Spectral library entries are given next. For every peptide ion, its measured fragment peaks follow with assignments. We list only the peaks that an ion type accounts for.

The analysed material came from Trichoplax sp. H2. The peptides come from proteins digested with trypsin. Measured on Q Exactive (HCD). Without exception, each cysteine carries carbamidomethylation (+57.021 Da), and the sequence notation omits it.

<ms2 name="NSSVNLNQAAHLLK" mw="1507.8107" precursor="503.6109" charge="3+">
<mass>72.081 74.061 84.045 84.081 86.097 87.056 101.071 110.071 129.102 130.086 147.112 159.112 174.087 184.072 186.122 187.108 200.139 202.081 214.118 228.134 243.109 251.149 260.197 271.103 301.150 322.187 373.278 382.227 447.758 510.341 552.808 561.321 581.375 652.417 763.439 877.481 894.515</mass>
<rel>59 6 10 24 100 30 8 8 32 12 19 10 15 1 2 4 10 8 5 5 1 1 7 5 2 2 4 2 2 2 4 2 7 7 2 1 3</rel>
<ann>"imm(V)" "y1²⁺" "imm(Q-NH3)" "imm(K-NH3)" "imm(L/I)" "a1" "imm(Q)" "imm(H)" "y1-H2O" "y1-NH3" "y1" "internal SV-CO" "a2" "b2-H2O" "internal VN-CO" "internal SV" "internal NL-CO" "b2" "internal VN" "internal NL" "internal NQ" "internal HL" "y2" "b3-H2O" "internal SVN" "internal AHL" "y3" "y7-NH3²⁺" "y8²⁺" "y4" "y10-NH3²⁺" "y10²⁺" "y5" "y6" "y7-NH3" "y8-NH3" "y8"</ann>
</ms2>
Confidence in the match: 0.99

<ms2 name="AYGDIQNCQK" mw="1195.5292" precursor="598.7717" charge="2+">
<mass>84.045 84.081 86.097 101.071 129.102 130.086 136.076 147.113 207.113 221.091 235.107 242.150 257.160 258.144 275.171 286.139 292.127 336.118 357.175 395.699 403.140 407.154 435.201 532.212 549.244 660.276 677.300 790.384 905.404 945.415 962.434</mass>
<rel>2 8 22 4 16 4 82 11 100 2 22 1 1 4 3 2 3 8 1 2 2 10 9 2 11 9 13 10 5 2 25</rel>
<ann>"imm(Q-NH3)" "imm(K-NH3)" "imm(L/I)" "imm(Q)" "y1-H2O" "y1-NH3" "imm(Y)" "y1" "a2" "internal YG" "b2" "internal IQ" "y2-H2O" "y2-NH3" "y2" "internal GDI" "b3" "internal YGD" "internal DIQ" "y6²⁺" "internal QNC" "b4" "y3" "y4-NH3" "y4" "y5-NH3" "y5" "y6" "y7" "y8-NH3" "y8"</ann>
</ms2>
Confidence in the match: 0.99

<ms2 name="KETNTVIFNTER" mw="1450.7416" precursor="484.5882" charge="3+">
<mass>102.055 112.087 120.081 157.109 158.092 175.119 198.088 213.087 216.098 231.097 233.166 240.134 258.145 261.161 262.118 278.640 299.134 304.162 317.144 333.662 341.183 359.193 388.180 405.210 456.212 473.235 502.226 519.251 556.273 557.257 574.283 649.297 655.341 656.326 666.321 673.352 779.405 786.439</mass>
<rel>8 4 100 3 4 48 4 5 10 3 20 5 12 9 5 11 3 9 3 2 3 9 2 14 10 10 15 44 39 19 49 11 5 5 78 29 59 3</rel>
<ann>"imm(E)" "imm(R-NH3)" "imm(F)" "y1-H2O" "y1-NH3" "y1" "internal TN-H2O" "internal ET-H2O" "internal TN" "internal ET" "internal IF-CO" "b2-H2O" "b2" "internal IF" "internal FN" "b5-H2O²⁺" "internal TNT-H2O" "y2" "internal TNT" "y5²⁺" "b3-H2O" "b3" "y3-NH3" "y3" "b4-NH3" "b4" "y4-NH3" "y4" "b5-H2O" "b5-NH3" "b5" "y5-NH3" "b6-H2O" "b6-NH3" "y5" "b6" "y6" "b7"</ann>
</ms2>
Confidence in the match: 0.99

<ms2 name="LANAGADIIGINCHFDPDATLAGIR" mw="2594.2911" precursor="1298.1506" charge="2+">
<mass>288.203 299.169 314.144 345.222 416.258 596.262 613.292 630.386 701.427 709.345 822.427 878.920 913.506 935.463 992.001 992.508 1028.533 1175.602 1289.149 1289.642 1312.668 1420.696 1472.698 1567.776 1586.747 1665.739 1682.791 1683.789 1699.817 1756.834 1869.903 1894.852</mass>
<rel>3 10 3 11 5 10 12 3 44 18 9 10 100 10 10 15 15 5 5 18 9 3 5 5 19 4 19 22 4 30 11 5</rel>
<ann>"y2" "b3" "internal ANAG" "y3" "y4" "b7-NH3" "b7" "y6" "y7" "b8-NH3" "b9-NH3" "y16²⁺" "y9" "y17²⁺" "y18²⁺" "y18²⁺ 13C" "y10" "y11" "precursor-H2O²⁺" "precursor-NH3²⁺" "y12" "b14" "y13" "b15" "y14" "b16-NH3" "b16" "b16 13C" "y15" "y16" "y17" "b18"</ann>
</ms2>
Confidence in the match: 0.99

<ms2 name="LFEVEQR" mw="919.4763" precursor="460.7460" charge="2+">
<mass>72.082 84.045 86.097 102.055 120.081 158.092 175.119 233.165 261.159 277.118 286.148 303.176 432.221 531.287 660.327</mass>
<rel>14 3 100 8 49 2 16 53 10 3 2 8 3 10 19</rel>
<ann>"imm(V)" "imm(E-H2O)" "imm(L/I)" "imm(E)" "imm(F)" "y1-NH3" "y1" "a2" "b2" "internal FE" "y2-NH3" "y2" "y3" "y4" "y5"</ann>
</ms2>
Confidence in the match: 0.95